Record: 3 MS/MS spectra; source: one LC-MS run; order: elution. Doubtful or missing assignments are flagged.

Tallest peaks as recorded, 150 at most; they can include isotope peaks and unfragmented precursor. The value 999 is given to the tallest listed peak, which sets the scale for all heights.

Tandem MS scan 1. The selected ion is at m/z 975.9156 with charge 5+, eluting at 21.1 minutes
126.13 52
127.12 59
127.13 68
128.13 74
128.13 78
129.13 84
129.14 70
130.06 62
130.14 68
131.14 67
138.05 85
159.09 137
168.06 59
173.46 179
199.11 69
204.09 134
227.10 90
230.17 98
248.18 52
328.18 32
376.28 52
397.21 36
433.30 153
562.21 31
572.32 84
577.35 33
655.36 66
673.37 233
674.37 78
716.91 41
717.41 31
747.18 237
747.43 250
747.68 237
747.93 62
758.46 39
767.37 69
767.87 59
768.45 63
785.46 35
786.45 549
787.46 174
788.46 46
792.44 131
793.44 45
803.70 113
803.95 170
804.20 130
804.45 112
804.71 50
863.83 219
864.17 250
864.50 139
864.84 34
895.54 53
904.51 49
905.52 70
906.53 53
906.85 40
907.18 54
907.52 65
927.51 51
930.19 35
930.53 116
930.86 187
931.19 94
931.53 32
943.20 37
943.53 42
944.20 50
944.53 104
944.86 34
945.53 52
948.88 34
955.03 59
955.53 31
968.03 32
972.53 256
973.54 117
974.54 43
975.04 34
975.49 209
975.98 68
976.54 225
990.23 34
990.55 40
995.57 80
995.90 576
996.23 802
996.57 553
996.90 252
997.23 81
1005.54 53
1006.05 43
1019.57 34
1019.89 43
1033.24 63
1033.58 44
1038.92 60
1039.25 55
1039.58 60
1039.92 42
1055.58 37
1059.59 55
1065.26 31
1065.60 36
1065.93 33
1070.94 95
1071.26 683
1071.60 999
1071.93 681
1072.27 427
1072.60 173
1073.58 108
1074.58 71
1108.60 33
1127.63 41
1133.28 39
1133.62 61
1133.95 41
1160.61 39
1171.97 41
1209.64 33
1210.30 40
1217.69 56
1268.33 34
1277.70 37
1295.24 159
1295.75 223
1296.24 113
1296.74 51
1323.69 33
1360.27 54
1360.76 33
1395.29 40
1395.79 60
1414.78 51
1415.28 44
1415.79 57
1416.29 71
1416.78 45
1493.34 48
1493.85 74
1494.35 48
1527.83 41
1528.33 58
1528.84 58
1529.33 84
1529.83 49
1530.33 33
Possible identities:
1) (tmt)-DNLTLWTSSDNGEPEPVAEPSK(tmt)EEK(tmt)PAEEK(tmt)TDGK(tmt) selected as M+2 - 85%
2) (tmt)-DNLTLWTSSDN(deam)GEPEPVAEPSK(tmt)EEK(tmt)PAEEK(tmt)TDGK(tmt) selected as M+1 - 15%
Assignments for the first candidate:
reporter: 126.13
reporter: 127.12
reporter: 127.13
reporter: 128.13
reporter: 128.13
reporter: 129.13
reporter: 129.14
reporter: 130.14
reporter: 131.14
Imm-W: 159.09
int EP-CO: 199.11
int EP: 227.10
intact tag: 230.17
y1: 376.28
int EPVA: 397.21
y2: 433.30
b3: 572.32
b4-H2O: 655.36
b4: 673.37
b4 13C: 674.37
y9²⁺: 716.91
y9²⁺ 13C: 717.41
a5: 758.46
b5-H2O: 768.45
b5: 786.45
b5 13C: 787.46
b5 13C2: 788.46
y15³⁺: 863.83
y15³⁺ 13C: 864.17
y15³⁺ 13C2: 864.50
y15³⁺ 13C3: 864.84
y10²⁺: 895.54
y16³⁺: 906.85
y16³⁺ 13C: 907.18
y16³⁺ 13C2: 907.52
y17³⁺: 930.53
y17³⁺ 13C: 930.86
y17³⁺ 13C2: 931.19
y17³⁺ 13C3: 931.53
a6: 944.53
a6 13C: 945.53
b6: 972.53
b6 13C: 973.54
b6 13C2: 974.54
y19³⁺: 995.90
y19³⁺ 13C: 996.23
y19³⁺ 13C2: 996.57
y19³⁺ 13C3: 996.90
b7-H2O: 1055.58
y21³⁺: 1071.26
y21³⁺ 13C: 1071.60
y21³⁺ 13C2: 1071.93
y21³⁺ 13C3: 1072.27
b7: 1073.58
b7 13C: 1074.58
y23³⁺: 1133.28
y23³⁺ 13C: 1133.62
y23³⁺ 13C2: 1133.95
b8: 1160.61
y25³⁺: 1209.64
y15²⁺: 1295.24
y15²⁺ 13C: 1295.75
y15²⁺ 13C2: 1296.24
y15²⁺ 13C3: 1296.74
y17²⁺: 1395.29
y17²⁺ 13C: 1395.79
y9-H2O: 1414.78
y9-H2O 13C: 1415.79
y9-H2O 13C2: 1416.78
y19²⁺: 1493.34
y19²⁺ 13C: 1493.85
y19²⁺ 13C2: 1494.35

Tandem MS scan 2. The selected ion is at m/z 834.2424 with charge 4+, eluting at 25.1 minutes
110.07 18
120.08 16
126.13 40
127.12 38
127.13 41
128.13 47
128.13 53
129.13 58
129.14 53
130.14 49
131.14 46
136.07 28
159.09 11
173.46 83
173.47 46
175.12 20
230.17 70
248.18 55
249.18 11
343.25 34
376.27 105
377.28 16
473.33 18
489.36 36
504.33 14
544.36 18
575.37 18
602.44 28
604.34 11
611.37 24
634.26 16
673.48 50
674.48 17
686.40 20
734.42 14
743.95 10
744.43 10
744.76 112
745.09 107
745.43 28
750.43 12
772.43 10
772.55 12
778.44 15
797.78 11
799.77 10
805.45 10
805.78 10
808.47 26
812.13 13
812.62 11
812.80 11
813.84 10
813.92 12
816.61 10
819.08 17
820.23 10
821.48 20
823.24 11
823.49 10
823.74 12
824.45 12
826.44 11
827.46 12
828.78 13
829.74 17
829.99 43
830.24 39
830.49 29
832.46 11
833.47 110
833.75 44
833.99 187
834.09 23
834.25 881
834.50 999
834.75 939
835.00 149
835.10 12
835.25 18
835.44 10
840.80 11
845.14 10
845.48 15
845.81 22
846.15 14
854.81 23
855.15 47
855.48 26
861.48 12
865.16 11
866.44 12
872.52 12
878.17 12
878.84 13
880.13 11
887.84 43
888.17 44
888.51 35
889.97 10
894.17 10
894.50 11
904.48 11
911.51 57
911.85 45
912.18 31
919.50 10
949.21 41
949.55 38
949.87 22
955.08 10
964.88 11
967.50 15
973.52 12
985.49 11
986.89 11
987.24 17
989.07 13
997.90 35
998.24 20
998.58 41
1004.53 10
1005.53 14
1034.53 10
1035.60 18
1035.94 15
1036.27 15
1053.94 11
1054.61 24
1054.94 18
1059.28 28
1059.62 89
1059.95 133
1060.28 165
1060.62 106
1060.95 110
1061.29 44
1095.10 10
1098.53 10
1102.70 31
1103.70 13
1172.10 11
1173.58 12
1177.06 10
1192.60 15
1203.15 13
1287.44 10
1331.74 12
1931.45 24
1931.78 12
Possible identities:
1) (tmt)-IVTSIEQK(tmt)EESK(tmt)GN(deam)TTQVALIK(tmt) - 80%
Assignments:
reporter: 126.13
reporter: 127.12
reporter: 127.13
reporter: 128.13
reporter: 128.13
reporter: 129.13
reporter: 129.14
reporter: 130.14
reporter: 131.14
intact tag: 230.17
b1: 343.25
y1: 376.27
y1 13C: 377.28
y2: 489.36
y3: 602.44
y4: 673.48
y4 13C: 674.48
b9²⁺: 743.95
b14³⁺: 744.76
b14³⁺ 13C: 745.09
b14³⁺ 13C2: 745.43
y5: 772.55
b15³⁺: 778.44
b10²⁺: 808.47
b16³⁺: 812.13
y16³⁺: 821.48
precursor-H2O⁴⁺: 829.74
precursor-NH3⁴⁺: 829.99
precursor-NH3⁴⁺ 13C: 830.24
precursor-NH3⁴⁺ 13C2: 830.49
precursor⁴⁺: 834.25
precursor⁴⁺ 13C: 834.50
precursor⁴⁺ 13C2: 834.75
precursor⁴⁺ 13C3: 835.00
b17³⁺: 854.81
b17³⁺ 13C: 855.15
b17³⁺ 13C2: 855.48
b6: 872.52
b18³⁺: 887.84
b18³⁺ 13C: 888.17
b18³⁺ 13C2: 888.51
b19³⁺: 911.51
b19³⁺ 13C: 911.85
b19³⁺ 13C2: 912.18
b20³⁺: 949.21
b20³⁺ 13C: 949.55
b20³⁺ 13C2: 949.87
y20³⁺: 964.88
b21³⁺: 986.89
y14²⁺: 989.07
y21³⁺: 997.90
y21³⁺ 13C: 998.24
y8: 1102.70
y8 13C: 1103.70

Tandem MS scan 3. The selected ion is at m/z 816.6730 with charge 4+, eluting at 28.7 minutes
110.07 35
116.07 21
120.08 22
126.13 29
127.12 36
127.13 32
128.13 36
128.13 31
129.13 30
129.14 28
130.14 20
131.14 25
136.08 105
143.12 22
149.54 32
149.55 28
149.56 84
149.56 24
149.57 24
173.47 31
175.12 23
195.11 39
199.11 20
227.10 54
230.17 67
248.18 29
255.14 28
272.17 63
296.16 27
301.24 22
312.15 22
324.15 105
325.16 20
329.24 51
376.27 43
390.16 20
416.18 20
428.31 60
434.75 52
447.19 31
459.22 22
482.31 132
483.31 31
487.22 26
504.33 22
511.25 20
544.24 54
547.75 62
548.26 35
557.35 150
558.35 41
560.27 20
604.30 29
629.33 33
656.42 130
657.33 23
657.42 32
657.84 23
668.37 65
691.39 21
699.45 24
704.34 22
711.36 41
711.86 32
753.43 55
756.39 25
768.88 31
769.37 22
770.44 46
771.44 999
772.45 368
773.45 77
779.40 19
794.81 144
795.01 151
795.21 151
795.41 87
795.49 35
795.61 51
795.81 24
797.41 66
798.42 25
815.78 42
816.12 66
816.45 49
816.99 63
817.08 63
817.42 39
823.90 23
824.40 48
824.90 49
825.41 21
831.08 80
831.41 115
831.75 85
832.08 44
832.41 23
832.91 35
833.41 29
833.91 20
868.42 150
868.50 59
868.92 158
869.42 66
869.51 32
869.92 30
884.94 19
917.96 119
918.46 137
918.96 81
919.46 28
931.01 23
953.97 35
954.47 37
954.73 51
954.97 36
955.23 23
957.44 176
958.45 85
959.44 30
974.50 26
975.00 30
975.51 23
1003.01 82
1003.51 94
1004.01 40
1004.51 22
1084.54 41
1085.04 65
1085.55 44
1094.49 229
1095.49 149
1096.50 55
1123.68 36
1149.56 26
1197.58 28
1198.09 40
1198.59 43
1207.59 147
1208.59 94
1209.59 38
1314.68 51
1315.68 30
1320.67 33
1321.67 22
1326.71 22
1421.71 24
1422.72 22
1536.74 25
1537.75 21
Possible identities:
1) (tmt)-VVEVDPPEYGIVAQDTIIHC(cam)EGEPIPR selected as M+2 - 99%
Assignments:
Imm-H: 110.07
reporter: 126.13
reporter: 127.12
reporter: 127.13
reporter: 128.13
reporter: 128.13
reporter: 129.13
reporter: 129.14
reporter: 130.14
reporter: 131.14
Imm-Y: 136.08
y1: 175.12
int PP: 195.11
int PE-CO: 199.11
int PE: 227.10
intact tag: 230.17
y2-NH3: 255.14
y2: 272.17
a1: 301.24
int VDP: 312.15
int PPE: 324.15
int PPE 13C: 325.16
b1: 329.24
int PEY: 390.16
int AQDT: 416.18
b2: 428.31
int PEYG: 447.19
y4: 482.31
y4 13C: 483.31
int PPEY: 487.22
int PPEYG: 544.24
y9²⁺: 547.75
y9²⁺ 13C: 548.26
b3: 557.35
b3 13C: 558.35
int PEYGI: 560.27
y10²⁺: 604.30
b4: 656.42
int PPEYGI: 657.33
b4 13C: 657.42
y6: 668.37
y12²⁺: 711.36
y12²⁺ 13C: 711.86
b5-H2O: 753.43
y13²⁺: 768.88
y13²⁺ 13C: 769.37
b5: 771.44
b5 13C: 772.45
b5 13C2: 773.45
y7-H2O: 779.40
y7: 797.41
y7 13C: 798.42
y14-H2O²⁺: 823.90
y14-NH3²⁺: 824.40
y14-NH3²⁺ 13C: 824.90
y22³⁺: 831.08
y22³⁺ 13C: 831.41
y22³⁺ 13C2: 831.75
y22³⁺ 13C3: 832.08
y14²⁺: 832.91
y14²⁺ 13C: 833.41
y14²⁺ 13C2: 833.91
y15²⁺: 868.42
b6: 868.50
y15²⁺ 13C: 868.92
y15²⁺ 13C2: 869.42
y15²⁺ 13C3: 869.92
y16²⁺: 917.96
y16²⁺ 13C: 918.46
y16²⁺ 13C2: 918.96
y16²⁺ 13C3: 919.46
y8: 957.44
y8 13C: 958.45
y17²⁺: 974.50
y17²⁺ 13C: 975.00
y17²⁺ 13C2: 975.51
y18²⁺: 1003.01
y18²⁺ 13C: 1003.51
y18²⁺ 13C2: 1004.01
y18²⁺ 13C3: 1004.51
y19²⁺: 1084.54
y19²⁺ 13C: 1085.04
y19²⁺ 13C2: 1085.55
y21²⁺: 1197.58
y21²⁺ 13C: 1198.09
y21²⁺ 13C2: 1198.59
y10: 1207.59
y10 13C: 1208.59
y10 13C2: 1209.59
b10: 1314.68
b10 13C: 1315.68
y11: 1320.67
y11 13C: 1321.67
y12: 1421.71
y12 13C: 1422.72
y13: 1536.74

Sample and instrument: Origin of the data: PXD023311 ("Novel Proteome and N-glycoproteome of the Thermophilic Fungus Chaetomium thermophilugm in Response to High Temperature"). This one is from Thermochaetoides thermophila. Conditions of this sample: strain: CGMCC 3.17990; material: mycelium; medium: CCM medium; time: 3 days growth; temperature: 30, 50 and 55 °C mixed in one TMT set; fraction: 7. Protein cleavage by trypsin. Instrument used: Q Exactive Plus. Fragmentation used: HCD.